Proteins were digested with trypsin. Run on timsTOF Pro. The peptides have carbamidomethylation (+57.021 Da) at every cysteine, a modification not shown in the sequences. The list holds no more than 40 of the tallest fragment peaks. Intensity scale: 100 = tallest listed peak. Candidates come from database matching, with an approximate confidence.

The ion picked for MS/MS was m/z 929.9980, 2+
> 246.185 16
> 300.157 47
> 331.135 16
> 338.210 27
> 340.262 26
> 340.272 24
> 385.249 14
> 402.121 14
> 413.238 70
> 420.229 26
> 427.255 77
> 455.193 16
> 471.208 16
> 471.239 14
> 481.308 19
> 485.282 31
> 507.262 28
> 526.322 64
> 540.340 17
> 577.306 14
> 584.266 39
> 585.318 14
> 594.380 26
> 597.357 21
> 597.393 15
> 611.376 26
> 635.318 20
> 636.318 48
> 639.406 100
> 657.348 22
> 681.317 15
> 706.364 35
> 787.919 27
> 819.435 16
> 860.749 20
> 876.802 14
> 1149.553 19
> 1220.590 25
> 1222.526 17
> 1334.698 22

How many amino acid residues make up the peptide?
Number of residues: 18.

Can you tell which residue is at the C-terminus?
Lysine [K].

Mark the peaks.
y4+ (420.23), y5+ (507.26), y6+ (635.32), y7+ (706.36), y8+ (819.44), y11+ (1149.55), y12+ (1220.59), b3+ (300.16), b4+ (413.24), b5+ (526.32), b6+ (639.41)

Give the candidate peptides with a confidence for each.
AVELLLASNEIAQSMAAK
Match probability: 99%

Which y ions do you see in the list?
y4, y5, y6, y7, y8, y11 and y12.